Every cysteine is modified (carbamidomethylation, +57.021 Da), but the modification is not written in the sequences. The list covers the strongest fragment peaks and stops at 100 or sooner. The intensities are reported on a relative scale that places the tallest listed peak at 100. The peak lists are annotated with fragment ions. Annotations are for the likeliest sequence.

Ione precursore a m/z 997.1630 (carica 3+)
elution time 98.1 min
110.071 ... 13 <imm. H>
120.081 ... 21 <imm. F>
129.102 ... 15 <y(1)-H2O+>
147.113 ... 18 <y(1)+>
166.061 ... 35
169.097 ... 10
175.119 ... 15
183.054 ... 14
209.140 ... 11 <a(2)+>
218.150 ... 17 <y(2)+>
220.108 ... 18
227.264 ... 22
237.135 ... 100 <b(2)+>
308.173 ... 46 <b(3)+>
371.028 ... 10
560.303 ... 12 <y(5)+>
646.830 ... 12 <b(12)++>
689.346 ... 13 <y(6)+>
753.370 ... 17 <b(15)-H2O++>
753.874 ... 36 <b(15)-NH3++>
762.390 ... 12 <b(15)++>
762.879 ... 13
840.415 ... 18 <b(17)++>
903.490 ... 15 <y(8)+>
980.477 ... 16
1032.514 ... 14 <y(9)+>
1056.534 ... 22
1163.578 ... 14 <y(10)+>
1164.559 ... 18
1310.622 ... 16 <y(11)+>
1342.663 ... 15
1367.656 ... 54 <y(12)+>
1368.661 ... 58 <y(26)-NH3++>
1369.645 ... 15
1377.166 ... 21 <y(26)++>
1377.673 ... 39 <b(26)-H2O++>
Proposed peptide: VHALTDGRDVLDGSSVGFMETLENDLAK [90%]
Elemental formula: C127H205N35O46S
Theoretical neutral mass: 2988.4499 Da
Mass error: +5.8 ppm
Share of listed intensity explained: 73%
Bond coverage: 13 of 27
Protein match: phosphoglycerate mutase (2,3-diphosphoglycerate-independent) (LOC101248497, A0A3Q7H9K1)
Location: 163-190

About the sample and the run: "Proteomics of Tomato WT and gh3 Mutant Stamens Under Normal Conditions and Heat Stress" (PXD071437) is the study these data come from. Source organism: Solanum lycopersicum. Experimental condition: strain: Micro-Tom; material: stamens from 10 mm floral buds. The sample was digested using trypsin. The data come from Q Exactive.